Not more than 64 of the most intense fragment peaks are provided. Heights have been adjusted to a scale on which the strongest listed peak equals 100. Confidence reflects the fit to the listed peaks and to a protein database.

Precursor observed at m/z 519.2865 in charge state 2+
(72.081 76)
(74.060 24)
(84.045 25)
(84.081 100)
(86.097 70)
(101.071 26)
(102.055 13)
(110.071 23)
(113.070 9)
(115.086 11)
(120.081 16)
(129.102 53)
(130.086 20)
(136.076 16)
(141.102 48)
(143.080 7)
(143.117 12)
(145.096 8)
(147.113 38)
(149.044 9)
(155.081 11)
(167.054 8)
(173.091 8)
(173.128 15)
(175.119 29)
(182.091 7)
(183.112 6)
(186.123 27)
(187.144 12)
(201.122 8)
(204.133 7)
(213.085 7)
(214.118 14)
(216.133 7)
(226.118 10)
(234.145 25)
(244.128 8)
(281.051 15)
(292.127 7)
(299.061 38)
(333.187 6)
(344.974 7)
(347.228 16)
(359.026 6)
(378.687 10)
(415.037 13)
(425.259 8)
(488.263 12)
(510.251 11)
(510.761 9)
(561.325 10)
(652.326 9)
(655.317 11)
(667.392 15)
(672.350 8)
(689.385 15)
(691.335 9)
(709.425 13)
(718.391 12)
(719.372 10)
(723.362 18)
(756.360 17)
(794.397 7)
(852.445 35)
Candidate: [+57.0215]-KYQVDLSK [moderate]; or K[+57.0215]YQVDLSK [very weak]
Protein's organism: Homo sapiens
Observed mass: 1036.558 Da
Identified fragments, assuming the first: imm K-NH3 (84.081), imm V (72.081), imm L/I (86.097), y1-H2O (129.102), y1 (147.113), y7 (852.445), b1 (186.123), imm Q (101.071), imm Q-NH3 (84.045), y2 (234.145), y1-NH3 (130.086), imm Y (136.076), y3 (347.228), y6 (689.385), y5 (561.325), b5 (691.335), y6-NH3 (672.350), y2-H2O (216.133)

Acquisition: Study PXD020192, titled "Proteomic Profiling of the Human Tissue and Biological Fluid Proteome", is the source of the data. Source organism: Homo sapiens. Label-free LC-MS/MS profiling of the normal human proteome across histologically normal tissues and organs collected at autopsy, combined with biological fluid data from healthy individuals. Tissues were pooled by tissue type and processed in duplicate; the runs here cover two brain regions. Experimental condition: material: medulla oblongata; clinical group: normal. The digest was prepared with trypsin. Mass spectrometer Q Exactive HF, fragmentation HCD.